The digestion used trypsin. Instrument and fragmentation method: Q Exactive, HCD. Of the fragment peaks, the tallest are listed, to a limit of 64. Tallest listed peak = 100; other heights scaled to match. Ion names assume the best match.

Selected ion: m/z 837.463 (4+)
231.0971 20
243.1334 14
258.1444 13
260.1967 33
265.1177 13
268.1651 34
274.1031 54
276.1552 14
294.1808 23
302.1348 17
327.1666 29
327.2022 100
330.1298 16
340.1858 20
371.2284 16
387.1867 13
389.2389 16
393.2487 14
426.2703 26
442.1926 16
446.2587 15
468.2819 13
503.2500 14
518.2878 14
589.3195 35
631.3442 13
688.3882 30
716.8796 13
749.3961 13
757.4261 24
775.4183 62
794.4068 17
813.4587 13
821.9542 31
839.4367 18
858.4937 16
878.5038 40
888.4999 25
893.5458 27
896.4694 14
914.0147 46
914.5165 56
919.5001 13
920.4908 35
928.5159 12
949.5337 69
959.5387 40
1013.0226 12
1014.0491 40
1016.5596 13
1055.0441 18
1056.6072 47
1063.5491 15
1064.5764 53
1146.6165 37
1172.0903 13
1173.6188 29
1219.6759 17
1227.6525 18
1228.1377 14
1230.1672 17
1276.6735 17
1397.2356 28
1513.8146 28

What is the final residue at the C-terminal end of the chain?
It is lysine (K).

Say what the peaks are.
{"y2 +IK": 260.1967, "y3 +E": 389.2389, "y4 +E": 518.2878, "y5 +A": 589.3195, "y6 +V": 688.3882, "y7 +S": 775.4183, "y8 +I": 888.4999, "y13^2": 757.4261, "y14^2 +E": 821.9542, "y15^2 +L": 878.5038, "y16^2 +A": 914.0147, "y17^2 +A": 949.5337, "y18^2 +E": 1014.0491, "y19^2 +T": 1064.5764, "y21^2 +YY": 1227.6525, "y24^2 +PLE": 1397.2356, "b3 +NLV": 327.2022, "b4 +V": 426.2703, "b8": 893.5458, "b9 +Y": 1056.6072, "b10 +Y": 1219.6759, "b20^2": 1173.6188, "b21^2 +I": 1230.1672, "y3-18": 371.2284, "b12-17^2": 716.8796, "int(TE)": 231.0971, "int(LE)": 243.1334, "int(SVA)": 258.1444, "int(YT)": 265.1177, "int(TEA)": 302.1348, "int(AEE)": 330.1298, "int(PLE)": 340.1858, "int(SVAE)": 387.1867, "int(KPLE)": 468.2819, "int(PLEY)": 503.2500, "y16^2 13C": 914.5165}

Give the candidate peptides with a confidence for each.
NLVVKPLEYYTEAALENRLEIISVAEEIK, 0.99